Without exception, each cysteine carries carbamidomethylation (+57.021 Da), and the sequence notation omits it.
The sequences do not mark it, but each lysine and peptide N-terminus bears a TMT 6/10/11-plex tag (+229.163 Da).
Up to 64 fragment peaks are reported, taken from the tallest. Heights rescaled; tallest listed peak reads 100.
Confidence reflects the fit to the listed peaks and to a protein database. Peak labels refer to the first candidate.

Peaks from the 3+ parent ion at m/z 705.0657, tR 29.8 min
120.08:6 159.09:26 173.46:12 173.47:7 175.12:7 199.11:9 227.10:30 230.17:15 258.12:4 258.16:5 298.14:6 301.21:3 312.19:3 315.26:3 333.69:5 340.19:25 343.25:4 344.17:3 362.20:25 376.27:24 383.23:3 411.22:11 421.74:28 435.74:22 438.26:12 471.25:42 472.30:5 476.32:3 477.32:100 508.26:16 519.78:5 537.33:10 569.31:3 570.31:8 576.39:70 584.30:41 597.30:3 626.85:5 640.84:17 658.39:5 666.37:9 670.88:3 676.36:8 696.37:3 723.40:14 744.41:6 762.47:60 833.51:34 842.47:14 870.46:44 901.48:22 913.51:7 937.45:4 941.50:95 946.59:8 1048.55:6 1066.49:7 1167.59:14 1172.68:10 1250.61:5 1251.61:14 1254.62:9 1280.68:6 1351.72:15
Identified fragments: {"y1 +K": 376.27, "y2 +T": 477.32, "y3 +V": 576.39, "y4 +W": 762.47, "y5 +A": 833.51, "y6 +L": 946.59, "y8 +PE": 1172.68, "b1 +A": 301.21, "b2 +H": 438.26, "b3 +V": 537.33, "b4 +E": 666.37, "b4²⁺": 333.69, "b5 +G": 723.40, "b5²⁺": 362.20, "b6 +F": 870.46, "b6²⁺": 435.74, "b7 +A": 941.50, "b7²⁺": 471.25, "b8²⁺ +P": 519.78, "b9 +E": 1167.59, "b9²⁺": 584.30, "b10 +L": 1280.68, "b10²⁺": 640.84, "b11 +A": 1351.72, "b11²⁺": 676.36, "a6": 842.47, "a7": 913.51, "internal-PE-CO": 199.11, "internal-PE": 227.10, "internal-AW": 258.12, "internal-APE": 298.14, "internal-PEL": 340.19, "internal-APEL": 411.22, "internal-PELAW": 597.30, "internal-PELAWV": 696.37, "immonium F": 120.08, "immonium W": 159.09, "cleaved tag": 230.17}
Suggested sequence: AHVEGFAPELAWVTK [confident, 99%]
Mods: only the fixed ones
Chemical formula: C94[13C]8H155N21[15N]2O25
Calculated monoisotopic mass: 2112.1774 Da
Mass error: -1.0 ppm
Share of listed intensity explained: 81%
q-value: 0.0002
Protein's organism: Chaetomium thermophilum
Measured neutral mass: 2112.175 Da

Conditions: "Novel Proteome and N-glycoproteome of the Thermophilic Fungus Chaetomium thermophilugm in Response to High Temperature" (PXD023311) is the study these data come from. The sample analysed here came from Thermochaetoides thermophila. Experimental condition: strain: CGMCC 3.17990; material: mycelium; medium: CCM medium; time: 3 days growth; temperature: 30, 50 and 55 °C mixed in one TMT set; fraction: 9. The protease here was trypsin. How were the spectra acquired? On Q Exactive Plus, using HCD.